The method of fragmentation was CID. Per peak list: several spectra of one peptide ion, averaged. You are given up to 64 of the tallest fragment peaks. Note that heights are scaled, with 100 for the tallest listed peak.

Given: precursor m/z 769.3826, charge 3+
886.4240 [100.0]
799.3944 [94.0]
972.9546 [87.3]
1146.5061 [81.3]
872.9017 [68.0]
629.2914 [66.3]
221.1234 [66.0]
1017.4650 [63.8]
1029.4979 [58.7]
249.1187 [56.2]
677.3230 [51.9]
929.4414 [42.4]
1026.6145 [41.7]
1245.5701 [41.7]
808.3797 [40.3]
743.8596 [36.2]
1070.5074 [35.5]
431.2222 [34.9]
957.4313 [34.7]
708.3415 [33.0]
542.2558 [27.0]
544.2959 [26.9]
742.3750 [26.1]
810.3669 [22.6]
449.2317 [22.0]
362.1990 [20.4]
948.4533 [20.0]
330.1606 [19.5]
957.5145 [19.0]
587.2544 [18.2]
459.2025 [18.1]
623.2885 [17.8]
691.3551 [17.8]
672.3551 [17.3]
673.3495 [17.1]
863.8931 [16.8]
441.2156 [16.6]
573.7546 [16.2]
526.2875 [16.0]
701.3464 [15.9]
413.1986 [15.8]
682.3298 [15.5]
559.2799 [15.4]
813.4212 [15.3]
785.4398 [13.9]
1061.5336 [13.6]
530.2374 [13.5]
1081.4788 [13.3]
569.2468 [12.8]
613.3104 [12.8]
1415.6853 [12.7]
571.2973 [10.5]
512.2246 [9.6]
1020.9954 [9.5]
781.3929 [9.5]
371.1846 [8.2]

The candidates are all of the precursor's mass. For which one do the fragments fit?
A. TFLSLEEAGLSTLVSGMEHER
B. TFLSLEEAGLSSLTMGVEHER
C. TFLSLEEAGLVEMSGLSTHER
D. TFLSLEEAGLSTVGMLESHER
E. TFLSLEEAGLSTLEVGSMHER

Candidate C.

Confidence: 0.99
Marked peaks: a2 221.1234, b2 249.1187, internal-SLE 330.1606, b3 362.1990, internal-EAGL 371.1846, b4-H2O 431.2222, y3 441.2156, b4 449.2317, internal-SLEE 459.2025, y4 542.2558, y10^2+ 573.7546, y11^2+ 623.2885, y5 629.2914, b6-H2O 673.3495, b6 691.3551, y13^2+ 708.3415, y6 742.3750, y14^2+ 743.8596, y7 799.3944, y15^2+ 808.3797, y16-H2O^2+ 863.8931, y16^2+ 872.9017, y8 886.4240, y17^2+ 929.4414, b9 948.4533, y18^2+ 972.9546, y9 1017.4650, y19^2+ 1029.4979, b10 1061.5336, y10 1146.5061, y11 1245.5701, y13 1415.6853